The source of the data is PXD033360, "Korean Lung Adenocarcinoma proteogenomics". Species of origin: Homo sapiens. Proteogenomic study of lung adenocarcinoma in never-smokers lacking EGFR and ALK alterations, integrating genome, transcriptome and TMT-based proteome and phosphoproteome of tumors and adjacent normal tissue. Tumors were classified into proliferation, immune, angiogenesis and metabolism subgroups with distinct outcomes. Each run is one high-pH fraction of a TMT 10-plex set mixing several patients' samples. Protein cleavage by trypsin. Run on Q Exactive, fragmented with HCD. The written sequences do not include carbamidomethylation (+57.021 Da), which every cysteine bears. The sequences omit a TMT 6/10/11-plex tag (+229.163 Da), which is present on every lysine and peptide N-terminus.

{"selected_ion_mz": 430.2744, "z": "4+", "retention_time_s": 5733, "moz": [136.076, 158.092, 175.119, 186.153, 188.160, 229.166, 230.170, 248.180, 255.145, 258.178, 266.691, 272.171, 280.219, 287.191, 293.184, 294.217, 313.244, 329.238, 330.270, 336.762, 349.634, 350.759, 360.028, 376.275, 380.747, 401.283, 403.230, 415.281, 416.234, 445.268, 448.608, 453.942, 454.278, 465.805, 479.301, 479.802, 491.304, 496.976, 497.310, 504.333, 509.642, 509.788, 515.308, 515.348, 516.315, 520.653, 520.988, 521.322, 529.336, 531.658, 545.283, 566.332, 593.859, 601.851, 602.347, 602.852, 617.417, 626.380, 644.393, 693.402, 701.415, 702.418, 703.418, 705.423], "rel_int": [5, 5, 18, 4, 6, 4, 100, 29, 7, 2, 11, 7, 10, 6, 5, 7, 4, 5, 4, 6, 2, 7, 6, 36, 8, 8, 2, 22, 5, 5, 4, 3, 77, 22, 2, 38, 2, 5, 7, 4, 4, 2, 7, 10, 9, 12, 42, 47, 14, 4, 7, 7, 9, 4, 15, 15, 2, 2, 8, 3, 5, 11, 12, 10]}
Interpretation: KLEEVERK
Probability: 0.99
PTMs: only the fixed ones
Formula: C68[13C]12H139N16[15N]3O21
Precursor mass error: -1.3 ppm
Intensity explained: 37%
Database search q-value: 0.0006
From protein: Eukaryotic translation initiation factor 3 subunit A (EIF3A, Q14152)
What each peak is:
376.275  y(1)
266.691  y(2)(2+)
380.747  y(4)(2+)
445.268  y(5)(2+)
509.788  y(6)(2+)
566.332  y(7)(2+)
294.217  b(1)(2+)
350.759  b(2)(2+)
415.281  b(3)(2+)
479.802  b(4)(2+)
529.336  b(5)(2+)
593.859  b(6)(2+)
515.348  y(2)-NH3
258.178  y(2)-NH3(2+)
644.393  y(3)-NH3
230.170  cleaved tag